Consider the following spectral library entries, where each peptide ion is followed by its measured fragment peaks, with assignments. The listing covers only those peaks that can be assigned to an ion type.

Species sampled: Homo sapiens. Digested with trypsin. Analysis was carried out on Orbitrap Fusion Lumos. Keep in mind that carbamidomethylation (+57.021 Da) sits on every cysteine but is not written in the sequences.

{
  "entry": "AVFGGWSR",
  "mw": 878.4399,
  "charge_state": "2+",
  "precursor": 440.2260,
  "mz_array": [120.080,143.117,159.091,171.112,175.118,177.102,205.097,245.125,262.147,431.198,448.228,505.251,545.248,562.274,691.323,692.319,709.342],
  "intensity_array": [570,984,122,244,116,38,62,41,36,37,30,233,34,695,31,81,999],
  "label": ["immonium F","a(2)","immonium W","b(2)","y(1)","FG-28 internal","FG internal","y(2)-17","y(2)","y(3)-17","y(3)","y(4)","y(5)-17","y(5)","y(6)-18","y(6)-17","y(6)"]
}
Assignment confidence: firm